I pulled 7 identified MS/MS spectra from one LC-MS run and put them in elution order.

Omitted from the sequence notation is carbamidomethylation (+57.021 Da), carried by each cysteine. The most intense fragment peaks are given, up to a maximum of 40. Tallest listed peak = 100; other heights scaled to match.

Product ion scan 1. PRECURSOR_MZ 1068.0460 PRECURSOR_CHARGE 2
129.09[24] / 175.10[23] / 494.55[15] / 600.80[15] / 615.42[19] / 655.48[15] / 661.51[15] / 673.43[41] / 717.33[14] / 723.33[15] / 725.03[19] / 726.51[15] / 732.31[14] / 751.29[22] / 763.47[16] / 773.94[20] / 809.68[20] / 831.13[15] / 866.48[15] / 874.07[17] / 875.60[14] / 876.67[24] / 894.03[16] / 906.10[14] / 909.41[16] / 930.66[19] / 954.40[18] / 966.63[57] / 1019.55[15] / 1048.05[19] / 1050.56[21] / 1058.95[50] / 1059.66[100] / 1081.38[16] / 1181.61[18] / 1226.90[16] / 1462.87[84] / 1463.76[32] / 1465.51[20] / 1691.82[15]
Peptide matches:
1. KVTDTQPGQLTGPTNGPNGPR, 0.90
Molecular formula: C89H147N29O32
Error: +0.4 ppm
Backbone bonds with an ion: 6 of 20
Explained peaks:
* 175.10 = y1+
* 909.41 = y9+
* 966.63 = y10+
* 1462.87 = y15+
* 732.31 = y15++
* 1691.82 = y17+
* 954.40 = y19++
* 673.43 = b6+
* 1226.90 = b12+
* 655.48 = b6-H2O+
* 809.68 = b8-H2O+
* 1050.56 = b10-H2O+ or y11-NH3+
* 1058.95 = precursor-H2O++
* 1463.76 = y15+ isotope

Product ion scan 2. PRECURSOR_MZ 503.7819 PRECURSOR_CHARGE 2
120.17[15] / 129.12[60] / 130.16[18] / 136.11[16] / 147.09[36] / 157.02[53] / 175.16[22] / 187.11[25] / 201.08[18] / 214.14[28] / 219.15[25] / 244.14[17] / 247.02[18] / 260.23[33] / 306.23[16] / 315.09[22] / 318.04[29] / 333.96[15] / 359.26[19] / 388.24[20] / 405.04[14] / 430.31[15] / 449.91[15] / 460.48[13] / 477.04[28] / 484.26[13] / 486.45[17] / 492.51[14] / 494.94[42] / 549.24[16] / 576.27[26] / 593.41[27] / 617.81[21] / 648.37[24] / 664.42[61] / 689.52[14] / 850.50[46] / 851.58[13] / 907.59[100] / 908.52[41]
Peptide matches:
1. VGGEAYAVIK, 0.99
Molecular formula: C46H75N11O14
Error: -0.2 ppm
Backbone bonds with an ion: 9 of 9
Protein: Molybdenum-pterin binding protein (BK022_02845, A0A1S1PBG1)
Location: 51-60
Explained peaks:
* 147.09 = y1+
* 260.23 = y2+
* 359.26 = y3+
* 430.31 = y4+
* 593.41 = y5+
* 664.42 = y6+
* 850.50 = y8+
* 907.59 = y9+
* 157.02 = b2+
* 214.14 = b3+
* 648.37 = b7+
* 129.12 = a2+
* 315.09 = a4+
* 549.24 = a6+
* 494.94 = precursor-H2O++
* 136.11 = Imm-Y
* 851.58 = y8+ isotope
* 908.52 = y9+ isotope

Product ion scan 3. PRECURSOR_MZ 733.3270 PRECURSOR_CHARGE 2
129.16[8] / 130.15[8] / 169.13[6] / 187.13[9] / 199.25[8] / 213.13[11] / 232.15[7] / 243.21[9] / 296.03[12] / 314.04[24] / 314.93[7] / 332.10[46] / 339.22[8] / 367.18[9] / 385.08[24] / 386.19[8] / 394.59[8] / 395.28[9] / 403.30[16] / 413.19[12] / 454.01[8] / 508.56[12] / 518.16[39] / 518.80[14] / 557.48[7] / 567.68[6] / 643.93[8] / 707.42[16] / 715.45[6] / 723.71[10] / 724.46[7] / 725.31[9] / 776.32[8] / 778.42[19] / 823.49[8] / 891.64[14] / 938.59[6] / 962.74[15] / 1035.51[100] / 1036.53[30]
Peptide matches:
1. ESDVPDAEDLYGR, 0.99
Molecular formula: C61H92N16O26
Error: +1.8 ppm
Backbone bonds with an ion: 7 of 12
Protein: dTDP-4-dehydrorhamnose reductase (TK0001_1611, A0A2N9ALN2)
Location: 121-133
Explained peaks:
* 232.15 = y2+
* 395.28 = y3+
* 508.56 = y4+
* 823.49 = y7+
* 938.59 = y8+
* 1035.51 = y9+
* 518.16 = y9++
* 567.68 = y10++
* 332.10 = b3+
* 199.25 = b2-H2O+
* 314.04 = b3-H2O+
* 413.19 = b4-H2O+
* 403.30 = a4+ or y7-H2O++
* 724.46 = precursor-H2O++
* 1036.53 = y9+ isotope

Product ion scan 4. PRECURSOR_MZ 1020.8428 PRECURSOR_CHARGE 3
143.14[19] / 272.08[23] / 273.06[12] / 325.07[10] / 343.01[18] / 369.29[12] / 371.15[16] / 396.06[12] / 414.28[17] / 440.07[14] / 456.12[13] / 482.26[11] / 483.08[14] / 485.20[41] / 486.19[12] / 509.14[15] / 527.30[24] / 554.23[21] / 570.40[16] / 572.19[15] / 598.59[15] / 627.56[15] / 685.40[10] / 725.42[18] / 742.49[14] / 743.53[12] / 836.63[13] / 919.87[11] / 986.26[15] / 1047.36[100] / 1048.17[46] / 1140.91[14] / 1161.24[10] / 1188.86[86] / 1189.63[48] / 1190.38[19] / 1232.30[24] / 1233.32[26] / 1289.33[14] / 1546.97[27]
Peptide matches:
1. AAEAAALSPWPGYTEPDYTQTVNGVAKPR, 0.90
Molecular formula: C137H206N36O44
Error: +2.5 ppm
Backbone bonds with an ion: 10 of 28
Explained peaks:
* 570.40 = y5+
* 627.56 = y6+
* 371.15 = y7++
* 1047.36 = y19++
* 1188.86 = y21++
* 1232.30 = y22++
* 143.14 = b2+
* 343.01 = b4+
* 414.28 = b5+
* 485.20 = b6+
* 598.59 = b7+
* 685.40 = b8+
* 325.07 = b4-H2O+
* 272.08 = b3+ or y2+
* 486.19 = b6+ isotope

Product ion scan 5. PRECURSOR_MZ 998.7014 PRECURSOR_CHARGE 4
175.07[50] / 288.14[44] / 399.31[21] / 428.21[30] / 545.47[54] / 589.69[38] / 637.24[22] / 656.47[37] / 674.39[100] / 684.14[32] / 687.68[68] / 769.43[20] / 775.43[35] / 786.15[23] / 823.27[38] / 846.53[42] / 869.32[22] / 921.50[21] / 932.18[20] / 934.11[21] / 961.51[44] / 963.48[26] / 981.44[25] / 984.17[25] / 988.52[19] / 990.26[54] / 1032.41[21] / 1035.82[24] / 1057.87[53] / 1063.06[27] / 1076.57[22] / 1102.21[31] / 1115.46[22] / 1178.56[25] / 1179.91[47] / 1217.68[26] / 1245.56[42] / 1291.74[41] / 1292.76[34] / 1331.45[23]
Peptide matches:
1. AVEVKEGATDPDSGSNPTDDGSIDMLVGGTDDATEQEIR, 0.90
Molecular formula: C161H259N45O71S
Error: +0.1 ppm
Backbone bonds with an ion: 13 of 38
Explained peaks:
* 175.07 = y1+
* 288.14 = y2+
* 545.47 = y4+
* 674.39 = y5+
* 775.43 = y6+
* 846.53 = y7+
* 961.51 = y8+
* 1076.57 = y9+
* 1291.74 = y12+
* 932.18 = y17++
* 399.31 = b4+
* 656.47 = b6+
* 1179.91 = b24++
* 1217.68 = y11-NH3+ or y23++
* 1292.76 = y12+ isotope

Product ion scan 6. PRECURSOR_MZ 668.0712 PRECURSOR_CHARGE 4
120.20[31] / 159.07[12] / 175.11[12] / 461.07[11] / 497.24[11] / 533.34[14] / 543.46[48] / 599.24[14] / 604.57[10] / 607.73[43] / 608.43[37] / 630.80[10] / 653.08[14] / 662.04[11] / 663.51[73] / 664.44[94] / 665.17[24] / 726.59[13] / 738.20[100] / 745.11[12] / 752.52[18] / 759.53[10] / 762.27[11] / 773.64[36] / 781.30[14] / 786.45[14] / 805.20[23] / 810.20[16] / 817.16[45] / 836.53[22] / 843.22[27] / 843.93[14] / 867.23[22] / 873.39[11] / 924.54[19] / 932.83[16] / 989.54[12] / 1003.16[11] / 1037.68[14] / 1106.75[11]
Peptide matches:
1. AADAEHAEELSAFLEGRLPEGWDR, 0.99
Molecular formula: C116H173N33O40
Error: +1.5 ppm
Backbone bonds with an ion: 12 of 23
Protein: Transketolase (tkt, A0AAX3WE77)
Location: 340-363
Explained peaks:
* 175.11 = y1+
* 533.34 = y4+
* 759.53 = y6+
* 543.46 = y9++
* 738.20 = y12++
* 773.64 = y13++
* 817.16 = y14++
* 873.39 = y15++
* 781.30 = y20+++
* 805.20 = y21+++
* 843.22 = y22+++
* 867.23 = y23+++
* 924.54 = b9+
* 1037.68 = b10+
* 1106.75 = y19++ or b11-H2O+
* 120.20 = Imm-F
* 159.07 = Imm-W

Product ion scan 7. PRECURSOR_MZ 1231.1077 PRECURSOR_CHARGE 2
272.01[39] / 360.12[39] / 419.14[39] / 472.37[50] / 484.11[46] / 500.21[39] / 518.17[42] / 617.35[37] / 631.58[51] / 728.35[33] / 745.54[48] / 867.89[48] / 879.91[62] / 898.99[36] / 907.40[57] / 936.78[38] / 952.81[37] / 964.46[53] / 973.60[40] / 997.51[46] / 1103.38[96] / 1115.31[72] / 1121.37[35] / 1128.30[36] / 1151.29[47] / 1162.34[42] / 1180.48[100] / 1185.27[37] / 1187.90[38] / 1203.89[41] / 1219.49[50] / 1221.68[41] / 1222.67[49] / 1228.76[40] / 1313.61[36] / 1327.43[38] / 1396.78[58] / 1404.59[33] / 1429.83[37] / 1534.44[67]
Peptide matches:
1. ASMEVIQQMLQTGAEVQEQNVK, 0.90
Molecular formula: C102H173N29O37S2
Error: +0.8 ppm
Backbone bonds with an ion: 7 of 21
Explained peaks:
* 360.12 = y3+
* 617.35 = y5+
* 745.54 = y6+
* 973.60 = y8+
* 419.14 = b4+
* 518.17 = b5+
* 631.58 = b6+
* 500.21 = b5-H2O+

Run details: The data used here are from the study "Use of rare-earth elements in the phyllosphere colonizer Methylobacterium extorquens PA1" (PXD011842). The analysed material came from Methylorubrum extorquens PA1. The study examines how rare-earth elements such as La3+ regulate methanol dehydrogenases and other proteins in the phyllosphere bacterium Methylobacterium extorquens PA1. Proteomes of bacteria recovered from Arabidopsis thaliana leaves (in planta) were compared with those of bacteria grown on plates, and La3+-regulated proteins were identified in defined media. Experimental condition: strain: PA1; material: bacterial cells; setting: in planta (Arabidopsis thaliana phyllosphere). The digest was prepared with trypsin. Spectra were acquired by HCD fragmentation; the instrument was Orbitrap Fusion. Fragment m/z values are accurate only to about 0.5.